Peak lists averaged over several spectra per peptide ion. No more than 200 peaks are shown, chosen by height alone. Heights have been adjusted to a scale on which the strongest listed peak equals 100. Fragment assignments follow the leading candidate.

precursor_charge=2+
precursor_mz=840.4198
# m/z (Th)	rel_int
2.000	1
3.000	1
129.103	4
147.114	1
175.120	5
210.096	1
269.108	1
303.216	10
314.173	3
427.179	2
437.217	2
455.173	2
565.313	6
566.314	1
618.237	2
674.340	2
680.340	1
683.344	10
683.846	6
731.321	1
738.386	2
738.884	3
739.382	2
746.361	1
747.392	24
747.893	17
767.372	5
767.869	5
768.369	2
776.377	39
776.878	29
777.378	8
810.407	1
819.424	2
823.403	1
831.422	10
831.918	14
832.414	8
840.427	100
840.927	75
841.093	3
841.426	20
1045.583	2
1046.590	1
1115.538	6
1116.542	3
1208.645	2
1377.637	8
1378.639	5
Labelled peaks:
- 147.114: y_1
- 303.216: y_2
- 565.313: y_4
- 680.340: y_5
- 747.392: y_11²⁺
- 455.173: b_4
- 618.237: b_5
- 731.321: b_6
- 1115.538: b_9
- 1377.637: b_11
- 767.372: b_12²⁺
- 129.103: y_1-H2O
- 1045.583: y_8-NH3
- 1208.645: y_9-NH3
- 738.386: y_11-H2O²⁺
- 738.884: y_11-NH3²⁺
- 427.179: a_4
- 831.422: p-H2O²⁺
- 831.918: p-NH3²⁺
- 840.427: p²⁺
- 269.108: int(MH)
- 566.314: y_4 M+1
- 739.382: y_11-NH3²⁺ M+1
- 747.893: y_11²⁺ M+1
- 767.869: b_12²⁺ M+1
- 768.369: b_12²⁺ M+2
- 832.414: p-NH3²⁺ M+1
- 840.927: p²⁺ M+1
- 841.426: p²⁺ M+2
- 1046.590: y_8-NH3 M+1
- 1116.542: b_9 M+1
- 1378.639: b_11 M+1
Call: ADMHYIIRDFDRK, very strong
Calculated monoisotopic mass: 1678.8250 Da
Matched intensity: 75%
Protein: Peptidase T (pepT, P29745)
Stretches of unproven order: A1-D2, M3-H4, I7-R8, F10-D11

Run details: This one is from Escherichia coli. Fragmentation method: HCD.